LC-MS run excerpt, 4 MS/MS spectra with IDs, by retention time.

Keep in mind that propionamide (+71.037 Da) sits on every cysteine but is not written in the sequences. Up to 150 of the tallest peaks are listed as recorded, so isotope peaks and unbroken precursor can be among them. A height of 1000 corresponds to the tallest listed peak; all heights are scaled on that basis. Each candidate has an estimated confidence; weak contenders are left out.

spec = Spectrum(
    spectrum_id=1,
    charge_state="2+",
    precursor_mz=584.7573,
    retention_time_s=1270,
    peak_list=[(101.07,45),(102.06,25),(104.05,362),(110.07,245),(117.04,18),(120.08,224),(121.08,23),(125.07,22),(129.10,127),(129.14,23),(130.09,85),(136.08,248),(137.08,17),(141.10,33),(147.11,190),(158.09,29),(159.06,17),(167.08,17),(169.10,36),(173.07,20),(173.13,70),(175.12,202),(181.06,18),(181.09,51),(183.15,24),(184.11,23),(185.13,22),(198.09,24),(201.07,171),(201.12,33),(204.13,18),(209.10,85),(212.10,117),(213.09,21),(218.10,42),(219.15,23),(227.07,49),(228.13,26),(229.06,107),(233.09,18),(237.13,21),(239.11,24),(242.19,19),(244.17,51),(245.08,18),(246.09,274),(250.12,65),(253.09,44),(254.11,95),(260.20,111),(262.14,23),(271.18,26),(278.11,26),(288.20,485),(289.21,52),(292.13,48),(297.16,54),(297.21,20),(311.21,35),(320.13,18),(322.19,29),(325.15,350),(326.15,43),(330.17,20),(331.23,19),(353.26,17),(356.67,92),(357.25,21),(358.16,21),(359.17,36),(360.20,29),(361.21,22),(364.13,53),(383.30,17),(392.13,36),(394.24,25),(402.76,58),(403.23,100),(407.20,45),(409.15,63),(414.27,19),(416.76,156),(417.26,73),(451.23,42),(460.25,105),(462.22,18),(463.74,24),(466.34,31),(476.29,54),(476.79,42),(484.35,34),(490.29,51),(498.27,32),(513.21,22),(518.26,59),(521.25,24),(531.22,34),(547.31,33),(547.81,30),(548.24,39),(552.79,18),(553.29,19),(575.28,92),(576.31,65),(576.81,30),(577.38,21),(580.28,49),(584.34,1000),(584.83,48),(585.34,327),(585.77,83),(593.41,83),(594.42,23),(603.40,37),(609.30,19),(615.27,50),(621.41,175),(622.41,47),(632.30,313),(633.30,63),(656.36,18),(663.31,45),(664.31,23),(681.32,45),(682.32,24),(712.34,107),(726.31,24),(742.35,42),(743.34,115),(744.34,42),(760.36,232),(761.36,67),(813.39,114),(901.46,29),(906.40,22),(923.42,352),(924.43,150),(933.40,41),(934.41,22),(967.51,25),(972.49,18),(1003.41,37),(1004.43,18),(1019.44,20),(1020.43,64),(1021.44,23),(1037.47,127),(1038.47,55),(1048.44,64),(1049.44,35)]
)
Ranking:
#1 MNYQNDDLR | 99%
Molecular formula: C47H73N15O18S; Calculated monoisotopic mass: 1167.4979 Da; Residues whose order the peaks leave open: none
Explained peaks: 175.12 = y1; 288.20 = y2; 403.23 = y3; 518.26 = y4; 632.30 = y5; 760.36 = y6; 923.42 = y7; 462.22 = y7^2; 1037.47 = y8; 246.09 = b2; 409.15 = b3; 158.09 = y1-17; 271.18 = y2-17; 615.27 = y5-17; 742.35 = y6-18; 743.34 = y6-17; 906.40 = y7-17; 1020.43 = y8-17; 229.06 = b2-17; 392.13 = b3-17; 218.10 = a2; 250.12 = int. NY-28; 278.11 = int. NY; 292.13 = int. YQ; 101.07 = imm. Q; 104.05 = imm. M; 136.08 = imm. Y; 137.08 = imm. Y iso1; 289.21 = y2 iso1; 633.30 = y5 iso1; 744.34 = y6-17 iso1; 761.36 = y6 iso1; 924.43 = y7 iso1; 1021.44 = y8-17 iso1; 1038.47 = y8 iso1

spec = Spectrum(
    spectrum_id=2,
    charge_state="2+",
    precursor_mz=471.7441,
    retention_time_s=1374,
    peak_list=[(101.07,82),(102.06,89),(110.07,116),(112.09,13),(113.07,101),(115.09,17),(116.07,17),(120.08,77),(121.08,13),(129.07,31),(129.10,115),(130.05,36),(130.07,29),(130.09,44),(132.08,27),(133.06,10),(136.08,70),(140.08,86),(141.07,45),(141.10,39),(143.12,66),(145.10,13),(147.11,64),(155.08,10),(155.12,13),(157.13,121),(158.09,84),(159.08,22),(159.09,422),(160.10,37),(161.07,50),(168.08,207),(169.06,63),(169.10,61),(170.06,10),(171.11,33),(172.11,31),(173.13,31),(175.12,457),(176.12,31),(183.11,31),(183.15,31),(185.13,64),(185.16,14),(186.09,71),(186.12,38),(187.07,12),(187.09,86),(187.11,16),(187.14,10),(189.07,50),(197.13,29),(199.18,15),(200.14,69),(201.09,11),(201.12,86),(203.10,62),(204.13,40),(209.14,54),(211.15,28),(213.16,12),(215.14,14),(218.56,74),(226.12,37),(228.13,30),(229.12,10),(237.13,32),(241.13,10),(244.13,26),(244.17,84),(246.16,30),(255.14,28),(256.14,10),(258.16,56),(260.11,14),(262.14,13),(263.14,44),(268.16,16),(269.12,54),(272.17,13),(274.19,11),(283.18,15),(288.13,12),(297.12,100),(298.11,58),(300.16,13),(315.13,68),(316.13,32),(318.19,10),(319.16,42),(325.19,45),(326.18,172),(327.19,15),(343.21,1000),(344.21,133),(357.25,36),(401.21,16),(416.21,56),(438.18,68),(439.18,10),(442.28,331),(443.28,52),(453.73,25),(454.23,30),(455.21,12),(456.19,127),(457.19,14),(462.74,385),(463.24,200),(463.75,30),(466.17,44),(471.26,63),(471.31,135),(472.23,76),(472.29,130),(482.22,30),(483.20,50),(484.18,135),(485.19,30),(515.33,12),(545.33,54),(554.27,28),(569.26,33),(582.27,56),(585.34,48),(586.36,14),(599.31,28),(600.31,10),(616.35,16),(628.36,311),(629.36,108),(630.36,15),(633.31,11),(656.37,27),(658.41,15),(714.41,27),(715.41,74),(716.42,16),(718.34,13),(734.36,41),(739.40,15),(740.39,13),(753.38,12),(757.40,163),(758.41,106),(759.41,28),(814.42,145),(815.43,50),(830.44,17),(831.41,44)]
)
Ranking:
#1 QGEWVPAR | 99%
Molecular formula: C42H63N13O12; Calculated monoisotopic mass: 941.4719 Da; Residues whose order the peaks leave open: none
Explained peaks: 175.12 = y1; 246.16 = y2; 343.21 = y3; 442.28 = y4; 628.36 = y5; 757.40 = y6; 814.42 = y7; 186.09 = b2; 315.13 = b3; 326.18 = y3-17; 739.40 = y6-18; 168.08 = b2-18; 169.06 = b2-17; 297.12 = b3-18; 298.11 = b3-17; 483.20 = b4-18; 484.18 = b4-17; 582.27 = b5-18; 101.07 = a1; 158.09 = a2; 462.74 = precursor-18^2; 141.10 = int. PA-28; 159.08 = int. GE-28; 169.10 = int. PA; 187.07 = int. GE; 197.13 = int. VP; 268.16 = int. VPA; 288.13 = int. EW-28; 316.13 = int. EW; 102.06 = imm. E; 112.09 = imm. R-17; 159.09 = imm. W; 160.10 = imm. W iso1; 176.12 = y1 iso1; 327.19 = y3-17 iso1; 344.21 = y3 iso1; 443.28 = y4 iso1; 463.24 = precursor-18^2 iso1; 485.19 = b4-17 iso1; 629.36 = y5 iso1; 630.36 = y5 iso2; 740.39 = y6-18 iso1; 758.41 = y6 iso1; 759.41 = y6 iso2; 815.43 = y7 iso1

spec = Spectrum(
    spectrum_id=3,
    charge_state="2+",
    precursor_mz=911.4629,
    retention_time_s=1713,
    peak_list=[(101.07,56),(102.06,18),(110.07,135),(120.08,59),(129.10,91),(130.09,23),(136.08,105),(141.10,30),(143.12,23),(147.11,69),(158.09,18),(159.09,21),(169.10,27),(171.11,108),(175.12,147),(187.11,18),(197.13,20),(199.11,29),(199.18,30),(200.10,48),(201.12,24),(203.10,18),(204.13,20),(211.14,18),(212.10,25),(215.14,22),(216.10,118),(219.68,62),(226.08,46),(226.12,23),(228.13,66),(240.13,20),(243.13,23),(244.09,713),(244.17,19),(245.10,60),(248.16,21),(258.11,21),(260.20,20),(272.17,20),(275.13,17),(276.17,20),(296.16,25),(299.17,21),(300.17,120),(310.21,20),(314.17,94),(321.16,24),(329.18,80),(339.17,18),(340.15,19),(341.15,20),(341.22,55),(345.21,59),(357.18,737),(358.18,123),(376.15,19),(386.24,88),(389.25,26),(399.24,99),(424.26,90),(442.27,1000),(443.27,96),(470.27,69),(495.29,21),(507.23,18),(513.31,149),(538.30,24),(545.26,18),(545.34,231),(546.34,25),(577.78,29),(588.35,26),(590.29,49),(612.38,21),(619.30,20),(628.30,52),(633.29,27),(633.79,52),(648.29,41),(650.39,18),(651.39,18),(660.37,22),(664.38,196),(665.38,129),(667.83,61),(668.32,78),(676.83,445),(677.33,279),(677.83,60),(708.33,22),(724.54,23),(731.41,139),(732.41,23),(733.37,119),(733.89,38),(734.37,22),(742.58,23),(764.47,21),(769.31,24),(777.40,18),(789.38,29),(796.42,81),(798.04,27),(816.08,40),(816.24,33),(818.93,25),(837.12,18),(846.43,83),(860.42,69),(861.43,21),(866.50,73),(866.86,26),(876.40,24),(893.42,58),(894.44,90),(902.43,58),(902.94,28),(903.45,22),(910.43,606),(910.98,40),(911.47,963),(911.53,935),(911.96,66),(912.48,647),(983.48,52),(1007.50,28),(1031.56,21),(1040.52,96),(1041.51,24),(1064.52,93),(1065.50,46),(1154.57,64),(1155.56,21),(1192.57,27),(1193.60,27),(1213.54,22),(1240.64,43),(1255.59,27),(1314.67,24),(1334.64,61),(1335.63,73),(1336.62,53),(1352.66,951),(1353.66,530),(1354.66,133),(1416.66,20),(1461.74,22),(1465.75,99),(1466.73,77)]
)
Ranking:
#1 NEIIPTNGHDADGVLTR | 99%
Molecular formula: C76H124N24O28; Calculated monoisotopic mass: 1820.9017 Da; Residues whose order the peaks leave open: N1-E2, G8-H9, G13-V14
Explained peaks: 175.12 = y1; 276.17 = y2; 389.25 = y3; 545.34 = y5; 660.37 = y6; 731.41 = y7; 846.43 = y8; 1040.52 = y10; 1154.57 = y11; 577.78 = y11^2; 1255.59 = y12; 628.30 = y12^2; 1352.66 = y13; 676.83 = y13^2; 1465.75 = y14; 733.37 = y14^2; 244.09 = b2; 357.18 = b3; 158.09 = y1-17; 619.30 = y12-18^2; 1334.64 = y13-18; 1335.63 = y13-17; 667.83 = y13-18^2; 668.32 = y13-17^2; 226.08 = b2-18; 339.17 = b3-18; 340.15 = b3-17; 708.33 = b14-18^2; 216.10 = a2; 329.18 = a3; 171.11 = int. PT-28; 197.13 = int. LT-18; 199.11 = int. PT; 211.14 = int. IP; 215.14 = int. LT; 243.13 = int. EI; 507.23 = int. PTNGH; 102.06 = imm. E; 110.07 = imm. H; 245.10 = b2 iso1; 358.18 = b3 iso1; 546.34 = y5 iso1; 677.33 = y13^2 iso1; 677.83 = y13^2 iso2; 732.41 = y7 iso1; 1155.56 = y11 iso1; 1336.62 = y13-17 iso1; 1353.66 = y13 iso1; 1354.66 = y13 iso2

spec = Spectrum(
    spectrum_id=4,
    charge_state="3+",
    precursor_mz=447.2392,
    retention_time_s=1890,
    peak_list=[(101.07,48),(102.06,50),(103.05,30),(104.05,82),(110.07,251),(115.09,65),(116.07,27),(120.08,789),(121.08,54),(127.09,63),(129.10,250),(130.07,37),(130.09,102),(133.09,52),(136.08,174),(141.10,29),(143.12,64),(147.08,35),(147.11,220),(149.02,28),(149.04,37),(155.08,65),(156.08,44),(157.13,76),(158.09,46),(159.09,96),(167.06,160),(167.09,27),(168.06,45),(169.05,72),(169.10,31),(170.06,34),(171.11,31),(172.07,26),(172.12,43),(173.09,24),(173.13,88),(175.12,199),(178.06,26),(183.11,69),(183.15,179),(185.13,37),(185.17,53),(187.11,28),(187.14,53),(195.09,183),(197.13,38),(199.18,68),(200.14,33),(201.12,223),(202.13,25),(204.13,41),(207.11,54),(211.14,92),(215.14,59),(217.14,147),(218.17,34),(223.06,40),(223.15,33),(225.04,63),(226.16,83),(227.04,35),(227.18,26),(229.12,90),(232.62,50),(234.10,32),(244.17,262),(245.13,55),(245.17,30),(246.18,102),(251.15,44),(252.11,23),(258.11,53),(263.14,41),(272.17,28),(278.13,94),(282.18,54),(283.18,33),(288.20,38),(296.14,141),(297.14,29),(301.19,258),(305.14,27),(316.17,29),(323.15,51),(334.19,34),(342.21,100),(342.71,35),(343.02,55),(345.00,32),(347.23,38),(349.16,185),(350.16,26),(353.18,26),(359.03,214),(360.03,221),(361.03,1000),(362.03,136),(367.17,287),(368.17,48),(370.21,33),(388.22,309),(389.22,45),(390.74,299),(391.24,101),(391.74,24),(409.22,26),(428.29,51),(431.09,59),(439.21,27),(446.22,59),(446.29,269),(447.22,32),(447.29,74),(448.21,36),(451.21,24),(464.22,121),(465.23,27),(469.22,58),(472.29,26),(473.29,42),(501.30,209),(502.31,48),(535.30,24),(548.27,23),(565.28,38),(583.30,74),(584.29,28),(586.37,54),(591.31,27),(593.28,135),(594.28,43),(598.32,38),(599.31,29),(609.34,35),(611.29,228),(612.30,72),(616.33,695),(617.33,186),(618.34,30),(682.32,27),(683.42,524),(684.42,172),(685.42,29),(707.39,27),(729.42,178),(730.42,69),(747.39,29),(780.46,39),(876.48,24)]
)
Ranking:
#1 GHTAPFIDLSGPK | 99%
Molecular formula: C61H94N16O18; Calculated monoisotopic mass: 1338.6932 Da; Residues whose order the peaks leave open: G1-H2
Explained peaks: 147.11 = y1; 244.17 = y2; 301.19 = y3; 388.22 = y4; 501.30 = y5; 616.33 = y6; 729.42 = y7; 876.48 = y8; 195.09 = b2; 296.14 = b3; 367.17 = b4; 464.22 = b5; 232.62 = b5^2; 611.29 = b6; 129.10 = y1-18; 130.09 = y1-17; 226.16 = y2-18; 283.18 = y3-18; 370.21 = y4-18; 598.32 = y6-18; 278.13 = b3-18; 349.16 = b4-18; 593.28 = b6-18; 167.09 = a2; 583.30 = a6; 127.09 = int. GP-28; 141.10 = int. AP-28; 155.08 = int. GP; 169.10 = int. AP; 173.09 = int. TA; 173.13 = int. LS-28; 183.11 = int. LS-18; 201.12 = int. LS; 229.12 = int. ID; 245.13 = int. PF; 316.17 = int. APF; 110.07 = imm. H; 120.08 = imm. F; 121.08 = imm. F iso1; 202.13 = int. LS iso1; 245.17 = y2 iso1; 297.14 = b3 iso1; 350.16 = b4-18 iso1; 368.17 = b4 iso1; 389.22 = y4 iso1; 465.23 = b5 iso1; 502.31 = y5 iso1; 594.28 = b6-18 iso1; 612.30 = b6 iso1; 617.33 = y6 iso1; 618.34 = y6 iso2; 730.42 = y7 iso1

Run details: For digestion, trypsin was used. Source instrument: Q Exactive.